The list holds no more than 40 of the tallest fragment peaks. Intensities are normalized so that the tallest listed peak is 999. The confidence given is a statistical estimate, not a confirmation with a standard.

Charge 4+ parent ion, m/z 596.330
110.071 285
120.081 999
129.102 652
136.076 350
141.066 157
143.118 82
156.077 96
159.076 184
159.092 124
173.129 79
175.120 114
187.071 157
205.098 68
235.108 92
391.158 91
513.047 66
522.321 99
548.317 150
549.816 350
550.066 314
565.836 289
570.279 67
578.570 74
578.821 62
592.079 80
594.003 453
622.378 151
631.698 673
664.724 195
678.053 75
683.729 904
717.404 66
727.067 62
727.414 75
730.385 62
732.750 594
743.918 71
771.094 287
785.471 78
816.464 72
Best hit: ADFGVLHRNELSGALTGLTRVR
Posterior probability: 99%
Mods: none
Bond coverage: 12 of 21
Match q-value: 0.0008
Species: Homo sapiens
Measured neutral mass: 2381.291 Da
Residues whose order the peaks leave open: N9-E10, G13-V21
Annotated peaks:
immonium H	110.07
immonium F	120.08
a2	159.08
y1	175.12
b2	187.07
int(FG)	205.10
b4	391.16
y19++++	513.05
y10++	522.32
y15+++	548.32
y20++++	549.82
y20++++ 13C	550.07
y11++	565.84
b10++	570.28
y21++++	578.57
y21++++ 13C	578.82
p-NH3++++	592.08
y16+++	594.00
y12++	622.38
y17+++	631.70
y18+++	664.72
y19+++	683.73
y20+++	732.75
y14++	743.92
y21+++	771.09
y7-NH3	785.47

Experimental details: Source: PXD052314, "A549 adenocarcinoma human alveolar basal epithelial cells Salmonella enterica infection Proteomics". The study covers Escherichia coli and Homo sapiens. Sample details: strain: A549; material: cells. Enzyme: none (no digestion step). The mass spectrometer used was Orbitrap Exploris 480, with HCD as the fragmentation method.